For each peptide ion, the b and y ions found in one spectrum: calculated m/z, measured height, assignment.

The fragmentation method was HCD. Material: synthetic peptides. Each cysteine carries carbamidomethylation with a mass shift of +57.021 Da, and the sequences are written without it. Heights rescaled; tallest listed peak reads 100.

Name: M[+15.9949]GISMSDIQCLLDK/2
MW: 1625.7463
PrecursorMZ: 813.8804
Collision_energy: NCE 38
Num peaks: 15
147.113 36 y1
205.064 81 b2
262.140 31 y2
318.148 100 b3
375.224 22 y3
405.180 9 b4
488.308 21 y4
648.339 37 y5
738.280 3 b7
776.397 19 y6
889.481 14 y7
1004.508 7 y8
1091.540 22 y9
1222.581 10 y10
1309.613 30 y11

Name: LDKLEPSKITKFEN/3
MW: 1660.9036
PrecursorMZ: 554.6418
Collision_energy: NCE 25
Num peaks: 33
133.061 50 y1
229.118 37 b2
262.103 6 y2
300.174 2 b5++
348.700 4 b6++
357.213 12 b3
376.203 15 y6++
392.216 4 b7++
409.172 6 y3
440.250 18 y7++
456.263 22 b8++
470.297 13 b4
483.766 3 y8++
512.805 28 b9++
532.293 100 y9++
537.267 16 y4
563.329 6 b10++
596.814 19 y10++
599.340 58 b5
627.377 4 b11++
638.314 57 y5
653.356 52 y11++
696.393 2 b6
700.911 9 b12++
717.404 77 y12++
751.398 44 y6
765.432 26 b13++
774.917 69 y13++
783.425 25 b7
879.493 3 y7
911.520 12 b8
966.525 2 y8
1063.578 8 y9

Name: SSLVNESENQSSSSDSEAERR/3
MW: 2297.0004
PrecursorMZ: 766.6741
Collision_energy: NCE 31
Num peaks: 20
175.071 4 b2
175.119 3 y1
288.155 18 b3
331.220 3 y2
374.191 1 y6++
387.224 5 b4
518.736 1 y9++
562.252 2 y10++
605.768 5 y11++
630.309 2 b6
669.798 3 y12++
726.819 13 y13++
747.374 8 y6
791.340 13 y14++
834.856 46 y15++
899.378 24 y16++
956.399 100 y17++
1005.933 39 y18++
1062.452 5 b20++
1062.475 5 y19++

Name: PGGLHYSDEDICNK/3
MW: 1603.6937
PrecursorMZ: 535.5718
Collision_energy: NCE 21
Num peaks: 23
131.081 1 y2++
147.113 1 y1
155.081 1 b2
231.627 2 b5++
261.156 1 y2
313.158 3 b6++
325.152 1 y5++
356.674 3 b7++
414.188 4 b8++
421.186 1 y3
462.246 4 b5
478.709 2 b9++
534.270 3 y4
536.223 100 b10++
572.235 2 y9++
592.765 1 b11++
649.297 2 y5
725.817 1 y12++
754.328 5 y13++
778.340 1 y6
893.367 2 y7
980.399 3 y8
1071.438 1 b10